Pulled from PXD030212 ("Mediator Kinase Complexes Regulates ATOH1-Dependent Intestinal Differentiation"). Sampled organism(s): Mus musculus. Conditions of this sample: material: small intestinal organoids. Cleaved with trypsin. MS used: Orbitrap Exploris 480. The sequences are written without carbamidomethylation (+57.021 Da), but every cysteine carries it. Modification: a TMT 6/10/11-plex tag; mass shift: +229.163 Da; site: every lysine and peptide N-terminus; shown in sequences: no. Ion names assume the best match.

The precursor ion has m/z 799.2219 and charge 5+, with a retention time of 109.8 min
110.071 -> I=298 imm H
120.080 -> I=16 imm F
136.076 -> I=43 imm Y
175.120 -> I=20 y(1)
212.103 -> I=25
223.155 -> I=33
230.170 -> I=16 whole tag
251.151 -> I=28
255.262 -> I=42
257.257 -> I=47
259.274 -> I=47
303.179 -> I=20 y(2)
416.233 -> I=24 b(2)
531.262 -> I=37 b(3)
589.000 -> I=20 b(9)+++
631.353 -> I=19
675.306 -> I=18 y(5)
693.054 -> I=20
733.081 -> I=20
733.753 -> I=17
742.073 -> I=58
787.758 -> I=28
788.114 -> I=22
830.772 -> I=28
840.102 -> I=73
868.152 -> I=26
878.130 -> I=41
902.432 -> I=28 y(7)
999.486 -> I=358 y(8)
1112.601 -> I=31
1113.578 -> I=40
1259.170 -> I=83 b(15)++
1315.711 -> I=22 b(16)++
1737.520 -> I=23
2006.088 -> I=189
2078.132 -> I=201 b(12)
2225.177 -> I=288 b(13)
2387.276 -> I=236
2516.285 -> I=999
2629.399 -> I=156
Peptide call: ADN[Deamidated]KFNKEQ[Deamidated]QNAFYEILHLPNLNEEQR (0.20); else ADN[Deamidated]KFNKEQQ[Deamidated]NAFYEILHLPNLNEEQR (0.20); else ADN[Deamidated]KFNKEQQN[Deamidated]AFYEILHLPNLNEEQR (0.20); else ADN[Deamidated]KFN[Deamidated]KEQQNAFYEILHLPNLNEEQR (0.15); else anything else (0.25)